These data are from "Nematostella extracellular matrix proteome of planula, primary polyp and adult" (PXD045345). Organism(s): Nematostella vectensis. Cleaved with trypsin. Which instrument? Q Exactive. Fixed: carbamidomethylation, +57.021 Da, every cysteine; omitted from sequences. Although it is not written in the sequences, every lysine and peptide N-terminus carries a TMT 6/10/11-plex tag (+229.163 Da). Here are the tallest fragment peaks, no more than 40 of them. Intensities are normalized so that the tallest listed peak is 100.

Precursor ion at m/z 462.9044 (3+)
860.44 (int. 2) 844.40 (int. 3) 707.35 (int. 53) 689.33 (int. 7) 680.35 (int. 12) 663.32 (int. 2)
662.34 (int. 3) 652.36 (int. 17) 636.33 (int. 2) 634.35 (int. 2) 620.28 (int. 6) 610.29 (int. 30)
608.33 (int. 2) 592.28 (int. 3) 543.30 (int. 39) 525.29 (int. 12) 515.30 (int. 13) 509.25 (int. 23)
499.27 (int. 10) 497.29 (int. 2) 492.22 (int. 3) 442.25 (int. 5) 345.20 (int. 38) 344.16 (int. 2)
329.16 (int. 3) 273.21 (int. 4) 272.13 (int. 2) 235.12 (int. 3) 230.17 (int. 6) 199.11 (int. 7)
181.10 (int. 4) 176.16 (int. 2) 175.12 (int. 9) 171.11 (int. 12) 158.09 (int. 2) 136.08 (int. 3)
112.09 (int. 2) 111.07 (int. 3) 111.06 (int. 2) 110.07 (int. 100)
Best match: DPTHPTYGNR
Probability correct: 0.99
PTMs: only the fixed ones | Calculated monoisotopic mass: 1385.6891 Da | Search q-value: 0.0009 | Neutral mass: 1385.691 Da | Order not shown by the fragments: Y7-N9
Peak assignments: 175.12: y1 | 509.25: y4 | 610.29: y5 | 707.35: y6 | 844.40: y7 | 345.20: b1 | 442.25: b2 | 543.30: b3 | 680.35: b4 | 158.09: y1-NH3 | 272.13: y2-NH3 | 329.16: y3-NH3 | 492.22: y4-NH3 | 592.28: y5-H2O | 689.33: y6-H2O | 525.29: b3-H2O | 662.34: b4-H2O | 860.44: b6-H2O | 515.30: a3 | 652.36: a4 | 171.11: PT-CO internal | 181.10: PT-H2O internal | 199.11: PT internal | 235.12: HP internal | 110.07: imm. H | 112.09: imm. R-NH3 | 136.08: imm. Y | 230.17: whole tag | 111.07: imm. H iso1